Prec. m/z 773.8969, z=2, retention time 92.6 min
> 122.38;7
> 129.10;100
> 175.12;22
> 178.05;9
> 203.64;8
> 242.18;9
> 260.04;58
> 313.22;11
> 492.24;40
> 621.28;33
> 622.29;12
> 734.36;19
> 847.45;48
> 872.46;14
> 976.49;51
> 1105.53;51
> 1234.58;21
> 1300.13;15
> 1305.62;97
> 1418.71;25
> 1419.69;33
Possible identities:
  KIADQLDNIVDM[Oxidation]R 0.90
Molecular formula: C64H111N19O23S | Theoretical neutral mass: 1545.7821 Da | Precursor mass error: -1.8 ppm | Intensity explained: 27% | Backbone bonds with an ion: 4 of 12 | Measured neutral mass: 1545.779 Da | Order taken from the database: D4-M12
Peak annotations: y1 175.12; y10 1234.58; y11 1305.62; y12 1418.71; b2 242.18; b3 313.22

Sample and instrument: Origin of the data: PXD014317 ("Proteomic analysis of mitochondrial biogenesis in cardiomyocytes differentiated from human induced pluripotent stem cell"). The study covers Homo sapiens and Mus musculus. Digestion enzyme: trypsin. The instrument used was Q Exactive.